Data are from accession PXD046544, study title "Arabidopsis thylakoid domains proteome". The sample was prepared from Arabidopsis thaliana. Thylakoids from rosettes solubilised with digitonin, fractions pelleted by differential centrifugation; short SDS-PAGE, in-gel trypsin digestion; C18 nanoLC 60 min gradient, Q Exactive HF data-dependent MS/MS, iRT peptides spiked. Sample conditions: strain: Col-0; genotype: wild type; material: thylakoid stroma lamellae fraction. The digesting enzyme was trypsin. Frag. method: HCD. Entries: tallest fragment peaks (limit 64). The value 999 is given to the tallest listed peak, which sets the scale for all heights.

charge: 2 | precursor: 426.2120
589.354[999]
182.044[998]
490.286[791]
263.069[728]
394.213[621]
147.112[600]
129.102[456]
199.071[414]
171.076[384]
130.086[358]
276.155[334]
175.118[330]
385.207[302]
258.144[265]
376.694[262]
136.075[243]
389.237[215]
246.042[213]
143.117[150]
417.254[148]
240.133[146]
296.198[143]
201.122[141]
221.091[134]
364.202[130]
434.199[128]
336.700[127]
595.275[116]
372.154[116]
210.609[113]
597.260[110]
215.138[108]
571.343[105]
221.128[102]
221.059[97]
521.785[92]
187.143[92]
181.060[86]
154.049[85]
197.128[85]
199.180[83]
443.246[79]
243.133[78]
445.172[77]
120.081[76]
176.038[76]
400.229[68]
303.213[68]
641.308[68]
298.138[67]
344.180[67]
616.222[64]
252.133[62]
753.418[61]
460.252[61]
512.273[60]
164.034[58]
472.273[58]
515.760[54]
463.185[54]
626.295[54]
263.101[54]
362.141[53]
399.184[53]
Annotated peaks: 147.112 [y1] | 276.155 [y2] | 389.237 [y3] | 490.286 [y4] | 589.354 [y5] | 263.069 [b2] | 362.141 [b3] | 463.185 [b4] | 129.102 [y1-H2O] | 130.086 [y1-NH3] | 258.144 [y2-H2O] | 472.273 [y4-H2O] | 571.343 [y5-H2O] | 199.071 [b2-CH4SO] | 298.138 [b3-CH4SO] | 399.184 [b4-CH4SO] | 445.172 [b4-H2O] | 512.273 [b5-CH4SO] | 641.308 [b6-CH4SO] | 394.213 [parent-CH4SO²⁺] | 344.180 [int(TLE)] | 443.246 [int(VTLE)]
Peptide matches:
1. DM(+15.99)VTLEK 99%
PTMs: oxidation on M2
Elemental formula: C35H62N8O14S
Precursor error: -1.4 ppm
Explained intensity: 52%
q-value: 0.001